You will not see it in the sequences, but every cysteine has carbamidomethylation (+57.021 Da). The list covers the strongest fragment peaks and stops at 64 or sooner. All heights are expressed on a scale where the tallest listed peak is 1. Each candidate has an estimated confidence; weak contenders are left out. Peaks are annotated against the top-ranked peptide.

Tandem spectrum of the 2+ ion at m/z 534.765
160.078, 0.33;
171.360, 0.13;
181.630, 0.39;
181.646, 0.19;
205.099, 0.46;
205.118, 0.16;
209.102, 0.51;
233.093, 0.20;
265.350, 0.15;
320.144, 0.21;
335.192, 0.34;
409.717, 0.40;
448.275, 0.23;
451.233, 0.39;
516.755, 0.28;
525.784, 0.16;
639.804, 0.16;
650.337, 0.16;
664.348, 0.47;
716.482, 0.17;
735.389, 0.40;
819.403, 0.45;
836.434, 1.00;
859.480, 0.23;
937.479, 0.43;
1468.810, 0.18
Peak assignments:
a2 205.099
b2 233.093
y8-H2O++ 409.717
y4 448.275
y6 664.348
y7 735.389
y8-NH3 819.403
y8 836.434
y9 937.479
ID: MTTATDSTLK (confidence 99%)
Mods: none
Molecular formula: C43H77N11O18S
Intensity explained: 49%
Bonds covered: 5 of 9
Protein: K(+)/H(+) antiporter 1 (KHA1, P40309)
Location: 523-532
Species: Saccharomyces cerevisiae
Observed mass: 1067.515 Da
Order not fixed by the main ion series: T5-D6, S7-K10

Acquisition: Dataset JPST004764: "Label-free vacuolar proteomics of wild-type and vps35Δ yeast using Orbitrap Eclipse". The sample is from Saccharomyces cerevisiae. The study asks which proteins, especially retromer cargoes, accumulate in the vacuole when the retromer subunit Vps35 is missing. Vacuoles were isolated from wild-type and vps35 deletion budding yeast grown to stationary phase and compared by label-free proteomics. Conditions of this sample: strain: BY4741; material: isolated vacuoles; genotype: vps35 deletion; time: stationary phase. Digestion enzyme: trypsin. For these measurements the instrument was Orbitrap Eclipse and fragmentation was done by HCD.